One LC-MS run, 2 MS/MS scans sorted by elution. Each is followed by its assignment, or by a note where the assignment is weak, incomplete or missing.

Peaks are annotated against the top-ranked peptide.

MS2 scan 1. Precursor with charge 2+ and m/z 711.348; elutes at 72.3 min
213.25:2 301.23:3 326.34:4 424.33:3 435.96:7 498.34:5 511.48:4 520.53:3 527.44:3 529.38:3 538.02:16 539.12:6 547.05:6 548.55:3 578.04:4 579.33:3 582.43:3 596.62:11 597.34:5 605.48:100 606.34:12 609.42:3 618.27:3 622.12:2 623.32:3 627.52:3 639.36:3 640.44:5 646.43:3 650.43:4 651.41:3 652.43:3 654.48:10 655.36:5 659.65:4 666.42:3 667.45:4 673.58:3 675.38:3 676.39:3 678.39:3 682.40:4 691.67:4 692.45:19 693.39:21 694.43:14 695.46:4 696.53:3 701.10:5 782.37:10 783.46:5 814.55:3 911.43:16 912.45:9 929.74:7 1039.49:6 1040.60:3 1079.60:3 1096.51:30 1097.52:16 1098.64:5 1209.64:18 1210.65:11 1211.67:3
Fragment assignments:
y4: 424.33
y6: 654.48
y7: 782.37
y8: 911.43
y9: 1039.49
y10: 1096.51
y11: 1209.64
y11^2+: 605.48
b2: 213.25
b3: 326.34
b6: 640.44
b6-NH3: 623.32
y6 13C: 655.36
y7 13C: 783.46
y8 13C: 912.45
y9 13C: 1040.60
y10 13C: 1097.52
y11 13C: 1210.65
Peptide candidates:
#1 IVLGQEQDS[+27.9949]YGGK [0.90]

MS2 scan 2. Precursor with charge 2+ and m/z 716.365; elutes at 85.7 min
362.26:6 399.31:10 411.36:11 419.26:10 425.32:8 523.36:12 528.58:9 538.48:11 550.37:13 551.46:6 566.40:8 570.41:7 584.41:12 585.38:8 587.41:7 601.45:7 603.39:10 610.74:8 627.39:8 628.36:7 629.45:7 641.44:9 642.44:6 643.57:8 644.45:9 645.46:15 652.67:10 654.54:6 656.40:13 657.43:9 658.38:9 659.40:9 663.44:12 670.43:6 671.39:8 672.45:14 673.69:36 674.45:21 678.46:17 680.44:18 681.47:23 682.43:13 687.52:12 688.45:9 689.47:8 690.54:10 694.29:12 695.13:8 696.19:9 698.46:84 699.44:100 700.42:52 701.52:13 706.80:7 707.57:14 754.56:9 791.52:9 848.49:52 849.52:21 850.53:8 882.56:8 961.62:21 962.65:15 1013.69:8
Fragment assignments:
y3: 362.26
y4: 419.26
y5: 550.37
y6: 678.46
y7: 791.52
y8: 848.49
y9: 961.62
y12^2+: 652.67
b6: 584.41
b7: 641.44
b8: 754.56
b9: 882.56
b10: 1013.69
b6-H2O: 566.40
parent-H2O^2+: 707.57
y5 13C: 551.46
y8 13C: 849.52
y9 13C: 962.65
Peptide candidates:
#1 AGQS[+27.9949]VIGLQMGTNK [0.50]
#2 [+27.9949]-AGQSVIGLQMGTNK [0.35]
Localization is not certain.

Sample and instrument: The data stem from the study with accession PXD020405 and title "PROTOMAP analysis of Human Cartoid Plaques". The sample analysed here came from Homo sapiens. Conditions of this sample: material: carotid atherosclerotic plaque tissue; clinical group: carotid atherosclerosis; method: SDS-PAGE in-gel tryptic digest, label-free LC-MS/MS; fraction: gel band 18. The protease used was trypsin. The fragments were produced by CID. Fragment tolerance: 0.5 m/z.